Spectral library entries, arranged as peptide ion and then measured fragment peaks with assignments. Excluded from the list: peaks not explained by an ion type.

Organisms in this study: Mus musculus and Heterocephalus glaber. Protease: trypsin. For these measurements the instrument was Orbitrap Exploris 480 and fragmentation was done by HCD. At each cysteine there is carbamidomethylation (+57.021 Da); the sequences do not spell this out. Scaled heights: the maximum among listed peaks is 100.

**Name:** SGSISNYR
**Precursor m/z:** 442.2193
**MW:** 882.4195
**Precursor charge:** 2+
117.066 / 14% = a2+
145.061 / 14% = b2+
175.120 / 7% = y1+
214.083 / 10% = b3-H2O+
232.093 / 13% = b3+
361.183 / 6% = y6-H2O++
389.698 / 6% = y7-H2O++
452.226 / 10% = y3+
539.258 / 100% = y4+
652.342 / 31% = y5+
739.380 / 29% = y6+
END
Assignment confidence: 0.99

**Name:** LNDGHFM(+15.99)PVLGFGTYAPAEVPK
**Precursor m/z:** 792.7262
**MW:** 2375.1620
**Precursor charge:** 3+
120.081 / 48% = imm(F)
129.102 / 7% = y1-H2O+
136.076 / 20% = imm(Y)
169.098 / 8% = internal AP
169.134 / 53% = internal PV-CO
177.102 / 13% = internal GF-CO
197.129 / 8% = internal PV
205.098 / 9% = internal GF
226.156 / 8% = y2-H2O+
228.134 / 6% = b2+
244.166 / 55% = y2+
298.140 / 36% = internal PAE
320.687 / 15% = y6++
343.234 / 10% = y3+
397.208 / 46% = internal PAEV
407.664 / 6% = b7-NH3++
416.178 / 23% = b7++
464.704 / 11% = b8++
507.765 / 11% = y10-H2O++
509.247 / 6% = a5+
514.235 / 11% = b9++
537.244 / 13% = b5+
599.288 / 9% = b11++
609.817 / 6% = y12-H2O++
640.368 / 93% = y6+
684.312 / 20% = b6+
711.403 / 54% = y7+
742.852 / 7% = b14-H2O++
831.346 / 100% = b7+
874.470 / 39% = y8+
928.390 / 7% = b8+
975.498 / 17% = y9+
999.467 / 7% = a9+
1027.465 / 42% = b9+
1032.542 / 42% = y10+
1140.546 / 22% = b10+
1179.597 / 9% = y11+
1197.568 / 26% = b11+
1218.615 / 9% = y12-H2O+
1236.633 / 22% = y12+
1331.719 / 6% = y13-H2O+
1349.718 / 11% = y13+
END
Assignment confidence: 0.99

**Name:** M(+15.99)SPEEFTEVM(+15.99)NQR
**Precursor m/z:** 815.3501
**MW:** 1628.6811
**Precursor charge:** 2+
175.120 / 16% = y1+
199.108 / 36% = internal PE-CO
207.080 / 51% = a2+
227.103 / 60% = internal PE
235.076 / 49% = b2+
356.146 / 96% = internal PEE
417.222 / 34% = y3+
461.168 / 12% = b4+
500.258 / 24% = y4-CH4SO+
503.216 / 35% = internal PEEF
562.219 / 9% = a5+
564.256 / 49% = y4+
590.221 / 12% = b5+
599.327 / 29% = y5-CH4SO+
663.328 / 48% = y5+
666.316 / 22% = y11-CH4SO++
689.307 / 20% = y11-H2O++
698.311 / 83% = y11++
728.371 / 30% = y6-CH4SO+
774.350 / 12% = y6-H2O+
792.372 / 63% = y6+
893.414 / 100% = y7+
976.486 / 69% = y8-CH4SO+
1022.470 / 11% = y8-H2O+
1040.488 / 90% = y8+
1105.528 / 56% = y9-CH4SO+
1151.508 / 14% = y9-H2O+
1169.530 / 71% = y9+
1298.569 / 32% = y10+
1331.623 / 70% = y11-CH4SO+
1395.625 / 70% = y11+
END
Assignment confidence: 0.99

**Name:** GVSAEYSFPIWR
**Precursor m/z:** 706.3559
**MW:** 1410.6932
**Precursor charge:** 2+
129.102 / 24% = a2+
157.098 / 19% = b2+
159.077 / 17% = internal SA
175.118 / 12% = y1+
226.119 / 32% = b3-H2O+
571.335 / 57% = y4+
718.407 / 29% = y5+
805.437 / 74% = y6+
968.501 / 100% = y7+
1097.551 / 51% = y8+
1255.614 / 25% = y10+
END
Assignment confidence: 0.99

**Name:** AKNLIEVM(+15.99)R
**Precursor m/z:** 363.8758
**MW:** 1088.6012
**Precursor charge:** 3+
112.088 / 5% = imm(R-NH3)
175.120 / 20% = y1+
183.113 / 9% = b2-NH3+
200.140 / 30% = b2+
258.156 / 15% = y2-CH4SO+
314.183 / 15% = b3+
322.155 / 13% = y2+
357.225 / 33% = y3-CH4SO+
399.273 / 11% = a4+
410.241 / 13% = b4-NH3+
421.225 / 23% = y3+
427.267 / 36% = b4+
486.267 / 100% = y4-CH4SO+
532.255 / 12% = y4-H2O+
550.267 / 50% = y4+
599.352 / 7% = y5-CH4SO+
END
Assignment confidence: 0.99